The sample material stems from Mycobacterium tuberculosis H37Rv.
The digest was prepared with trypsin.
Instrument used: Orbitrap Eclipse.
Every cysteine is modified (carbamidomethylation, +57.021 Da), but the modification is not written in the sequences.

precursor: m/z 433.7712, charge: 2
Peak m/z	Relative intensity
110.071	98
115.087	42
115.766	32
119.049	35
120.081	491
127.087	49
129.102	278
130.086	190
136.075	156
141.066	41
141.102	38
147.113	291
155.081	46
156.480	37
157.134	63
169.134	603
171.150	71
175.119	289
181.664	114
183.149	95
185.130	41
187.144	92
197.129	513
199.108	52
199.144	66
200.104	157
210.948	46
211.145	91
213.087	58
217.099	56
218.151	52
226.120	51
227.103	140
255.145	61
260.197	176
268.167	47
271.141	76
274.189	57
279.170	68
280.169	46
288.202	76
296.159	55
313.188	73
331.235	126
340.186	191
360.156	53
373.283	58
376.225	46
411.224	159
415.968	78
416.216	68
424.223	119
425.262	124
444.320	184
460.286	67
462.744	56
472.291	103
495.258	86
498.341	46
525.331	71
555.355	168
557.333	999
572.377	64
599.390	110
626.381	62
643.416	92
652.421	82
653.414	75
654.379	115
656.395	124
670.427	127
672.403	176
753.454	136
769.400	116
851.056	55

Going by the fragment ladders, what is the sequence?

Neutral mass 865.528 Da (precursor m/z 433.7712, 2+).

y series, C-terminal residue first, counted from water plus a proton (19.018):
y1 147.113: +128.095 = K
y2 218.151: +71.038 = A
y3 331.235: +113.084 = L/I
y5 557.333: +226.098 = perhaps E + P (order unknown)
y6 656.395: +99.062 = V
y7 753.454: +97.059 = P
The gap from the last y ion to the whole peptide (MH+) is 113.08, which corresponds to L/I

Together the steps give LPV[226.098 Da]LAK, with each open stretch written as its mass. Any L could be I.

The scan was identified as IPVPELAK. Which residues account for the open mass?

226.098 = PE (calculated 226.095)
Calculated mass 865.527 Da; observed 865.528 Da.

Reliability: 99%
Explained peaks:
129.102,y1-H2O
130.086,y1-NH3
147.113,y1
183.149,a2
211.145,b2
218.151,y2
279.170,y5++
331.235,y3
340.186,int PEL
411.224,int PELA
425.262,parent-NH3++
557.333,y5
656.395,y6
753.454,y7